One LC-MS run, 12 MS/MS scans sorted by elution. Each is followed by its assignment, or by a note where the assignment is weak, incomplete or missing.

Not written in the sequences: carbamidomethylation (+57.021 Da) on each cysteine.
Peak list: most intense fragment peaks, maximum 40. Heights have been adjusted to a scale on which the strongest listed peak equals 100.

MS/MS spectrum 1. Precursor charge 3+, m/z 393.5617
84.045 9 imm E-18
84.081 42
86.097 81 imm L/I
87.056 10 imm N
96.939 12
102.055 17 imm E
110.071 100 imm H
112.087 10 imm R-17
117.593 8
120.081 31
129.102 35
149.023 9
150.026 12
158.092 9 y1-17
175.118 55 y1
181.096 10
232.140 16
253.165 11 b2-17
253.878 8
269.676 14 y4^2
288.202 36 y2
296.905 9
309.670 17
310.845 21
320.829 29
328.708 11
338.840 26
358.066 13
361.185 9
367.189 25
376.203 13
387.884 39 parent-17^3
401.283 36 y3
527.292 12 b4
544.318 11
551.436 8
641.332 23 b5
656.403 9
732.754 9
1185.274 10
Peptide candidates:
  LRQENHLLR	99%
Cleavages seen: 5 of 8 | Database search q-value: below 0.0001 | Observed mass: 1177.663 Da | Stretches of unproven order: L1-E4

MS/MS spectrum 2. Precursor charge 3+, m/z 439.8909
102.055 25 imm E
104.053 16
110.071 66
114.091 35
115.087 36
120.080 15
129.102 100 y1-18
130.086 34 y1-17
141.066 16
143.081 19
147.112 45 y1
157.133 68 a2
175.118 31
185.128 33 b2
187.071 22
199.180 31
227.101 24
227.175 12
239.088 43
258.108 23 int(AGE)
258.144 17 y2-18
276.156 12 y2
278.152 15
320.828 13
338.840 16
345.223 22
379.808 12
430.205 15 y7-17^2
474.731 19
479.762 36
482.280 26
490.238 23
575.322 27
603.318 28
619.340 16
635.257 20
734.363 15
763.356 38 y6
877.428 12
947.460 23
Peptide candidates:
  LAGEAISERDEK	90%
Cleavages seen: 4 of 11 | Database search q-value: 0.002 | Observed mass: 1316.651 Da | Stretches of unproven order: L1-A2, G3-I6, S7-D10

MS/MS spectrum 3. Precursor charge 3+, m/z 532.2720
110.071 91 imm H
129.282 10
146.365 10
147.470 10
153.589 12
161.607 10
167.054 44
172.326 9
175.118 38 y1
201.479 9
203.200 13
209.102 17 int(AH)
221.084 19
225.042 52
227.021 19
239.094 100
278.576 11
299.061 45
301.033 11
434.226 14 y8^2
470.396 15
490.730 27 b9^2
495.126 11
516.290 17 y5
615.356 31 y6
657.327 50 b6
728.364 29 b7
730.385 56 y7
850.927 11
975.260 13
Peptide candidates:
  QRGTVDAHDVAQAAR	90%
Cleavages seen: 6 of 14 | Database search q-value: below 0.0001 | Observed mass: 1593.794 Da | Stretches of unproven order: Q1-D6, A11-A14

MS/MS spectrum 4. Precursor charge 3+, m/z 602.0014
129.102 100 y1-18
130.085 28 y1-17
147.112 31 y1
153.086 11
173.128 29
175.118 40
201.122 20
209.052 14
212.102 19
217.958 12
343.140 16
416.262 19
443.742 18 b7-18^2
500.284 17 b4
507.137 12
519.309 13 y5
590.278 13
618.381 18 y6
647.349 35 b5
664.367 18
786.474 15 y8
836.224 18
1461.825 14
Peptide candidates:
  RLTEFKENPAVSVSVK	90%
Cleavages seen: 6 of 15 | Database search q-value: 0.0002 | Observed mass: 1802.982 Da | Stretches of unproven order: R1-E4, K6-N8, P9-A10, S12-V15

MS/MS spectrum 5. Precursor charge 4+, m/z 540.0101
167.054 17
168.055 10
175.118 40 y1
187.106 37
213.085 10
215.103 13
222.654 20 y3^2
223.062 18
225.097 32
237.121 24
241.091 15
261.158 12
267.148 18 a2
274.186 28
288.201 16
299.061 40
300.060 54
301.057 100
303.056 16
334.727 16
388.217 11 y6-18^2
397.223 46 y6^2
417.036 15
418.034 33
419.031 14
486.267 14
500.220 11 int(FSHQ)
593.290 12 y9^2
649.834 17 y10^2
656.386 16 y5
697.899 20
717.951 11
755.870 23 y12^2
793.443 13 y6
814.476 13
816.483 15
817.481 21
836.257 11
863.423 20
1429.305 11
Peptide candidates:
  FFSHQPDLNYDHPDLRR	90%
Cleavages seen: 7 of 16 | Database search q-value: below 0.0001 | Observed mass: 2156.011 Da | Stretches of unproven order: F1-Q5, P6-D7, N9-D11, P13-D14, L15-R16

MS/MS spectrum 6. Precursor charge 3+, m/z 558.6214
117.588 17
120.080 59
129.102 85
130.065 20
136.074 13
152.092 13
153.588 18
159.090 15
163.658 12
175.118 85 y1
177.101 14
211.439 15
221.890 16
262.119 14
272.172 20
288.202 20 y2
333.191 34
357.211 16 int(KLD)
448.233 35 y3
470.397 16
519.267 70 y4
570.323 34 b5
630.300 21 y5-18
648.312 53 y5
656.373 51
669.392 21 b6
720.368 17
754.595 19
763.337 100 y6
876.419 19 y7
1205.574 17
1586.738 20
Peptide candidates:
  VNKLDVEIDEACLR	99%
Cleavages seen: 9 of 13 | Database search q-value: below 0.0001 | Observed mass: 1672.842 Da | Stretches of unproven order: V1-D5

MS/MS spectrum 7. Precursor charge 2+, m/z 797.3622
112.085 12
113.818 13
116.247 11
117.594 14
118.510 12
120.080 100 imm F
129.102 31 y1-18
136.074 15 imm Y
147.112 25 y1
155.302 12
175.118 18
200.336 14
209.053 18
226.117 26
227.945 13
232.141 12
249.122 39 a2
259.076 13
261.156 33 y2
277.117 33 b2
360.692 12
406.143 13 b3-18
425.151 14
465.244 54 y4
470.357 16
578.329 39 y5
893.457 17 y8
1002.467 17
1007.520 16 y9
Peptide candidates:
  FEM(ox)YNDTVLGFNK	99%
Cleavages seen: 7 of 12 | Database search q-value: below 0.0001 | Observed mass: 1592.710 Da | Stretches of unproven order: F1-E2, M3-Y4, D6-V8, G10-F11

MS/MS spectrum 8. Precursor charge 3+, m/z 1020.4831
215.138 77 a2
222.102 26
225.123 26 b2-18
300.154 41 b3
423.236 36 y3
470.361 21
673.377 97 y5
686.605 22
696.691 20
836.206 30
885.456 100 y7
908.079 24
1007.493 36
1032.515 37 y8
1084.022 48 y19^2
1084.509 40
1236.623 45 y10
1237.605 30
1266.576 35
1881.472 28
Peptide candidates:
  EIGVMPEHPGPPPENNQGFFPDHLFTR	90%
Cleavages seen: 7 of 26 | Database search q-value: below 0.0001 | Observed mass: 3058.427 Da | Stretches of unproven order: E1-G3, V4-H8, P9-Q17, G18-F19, P21-D22, H23-L24, F25-R27

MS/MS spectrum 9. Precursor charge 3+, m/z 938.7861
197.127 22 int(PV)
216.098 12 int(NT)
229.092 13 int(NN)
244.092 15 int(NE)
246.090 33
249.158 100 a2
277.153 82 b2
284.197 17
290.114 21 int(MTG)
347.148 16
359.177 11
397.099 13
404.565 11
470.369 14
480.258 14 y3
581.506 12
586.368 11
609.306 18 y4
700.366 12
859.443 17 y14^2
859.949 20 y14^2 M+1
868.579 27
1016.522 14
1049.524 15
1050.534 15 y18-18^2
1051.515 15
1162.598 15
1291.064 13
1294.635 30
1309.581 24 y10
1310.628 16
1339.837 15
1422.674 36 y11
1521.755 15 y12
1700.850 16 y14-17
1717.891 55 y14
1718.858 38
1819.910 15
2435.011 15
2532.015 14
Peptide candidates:
  IYMTGMANNTPVVLNEEEAKEFWK	90%
Cleavages seen: 7 of 23 | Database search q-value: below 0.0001 | Observed mass: 2813.336 Da | Stretches of unproven order: I1-Y2, M3-T10, P11-V12, N15-K20, F22-K24

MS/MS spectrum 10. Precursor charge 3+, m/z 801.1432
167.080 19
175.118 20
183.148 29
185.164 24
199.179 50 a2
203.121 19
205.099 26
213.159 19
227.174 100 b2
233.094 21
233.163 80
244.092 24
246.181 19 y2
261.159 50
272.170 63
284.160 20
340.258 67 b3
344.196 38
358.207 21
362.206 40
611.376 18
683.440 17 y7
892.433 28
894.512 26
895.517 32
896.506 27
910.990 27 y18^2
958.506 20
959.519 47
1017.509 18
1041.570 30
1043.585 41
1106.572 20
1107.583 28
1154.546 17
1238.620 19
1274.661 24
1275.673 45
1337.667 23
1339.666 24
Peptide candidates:
  ILLIKPSSLGDIVHTMPVVAAVK	60%
Observed mass: 2400.408 Da

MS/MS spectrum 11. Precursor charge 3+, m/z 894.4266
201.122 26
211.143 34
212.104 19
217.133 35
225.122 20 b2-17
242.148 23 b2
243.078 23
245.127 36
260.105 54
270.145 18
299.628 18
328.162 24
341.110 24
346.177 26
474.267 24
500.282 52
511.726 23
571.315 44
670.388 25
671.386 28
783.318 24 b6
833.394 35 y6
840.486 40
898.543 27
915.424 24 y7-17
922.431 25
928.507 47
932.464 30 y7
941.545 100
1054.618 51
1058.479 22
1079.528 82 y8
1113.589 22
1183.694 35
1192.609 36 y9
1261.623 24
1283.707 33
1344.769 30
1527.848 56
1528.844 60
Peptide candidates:
  IQECHDWLAQAHLFVGQFYYR	90%
Cleavages seen: 6 of 20 | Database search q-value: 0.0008 | Observed mass: 2680.258 Da | Stretches of unproven order: I1-Q2, E3-D6, W7-H12, G16-R21

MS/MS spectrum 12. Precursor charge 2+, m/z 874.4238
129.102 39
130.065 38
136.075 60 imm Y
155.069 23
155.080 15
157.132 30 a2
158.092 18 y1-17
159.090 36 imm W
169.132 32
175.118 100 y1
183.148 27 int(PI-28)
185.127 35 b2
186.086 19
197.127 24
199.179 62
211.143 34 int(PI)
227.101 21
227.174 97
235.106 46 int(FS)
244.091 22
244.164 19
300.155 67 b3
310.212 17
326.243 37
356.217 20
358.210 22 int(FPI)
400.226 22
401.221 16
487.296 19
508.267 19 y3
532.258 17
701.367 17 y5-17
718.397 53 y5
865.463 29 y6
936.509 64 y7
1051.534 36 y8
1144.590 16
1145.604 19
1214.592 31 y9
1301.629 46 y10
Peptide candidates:
  IADFSYDAFPIFWR	99%
Cleavages seen: 10 of 13 | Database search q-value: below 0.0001 | Observed mass: 1746.833 Da | Stretches of unproven order: I1-A2, P10-I11, F12-W13

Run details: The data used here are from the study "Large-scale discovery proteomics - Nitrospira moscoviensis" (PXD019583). Derived from Nitrospira moscoviensis. Experimental condition: run type: fraction series; strain: M-1; genome: NZ_CP011801.1; material: cells; medium: NOB mineral salts medium with nitrite; setting: membrane bioreactor, steady state; extract: soluble protein fraction, high pH reversed-phase fractionated; fraction: high pH fraction 8. Enzymatic digestion was performed using trypsin. Mass spectrometer: Q Exactive.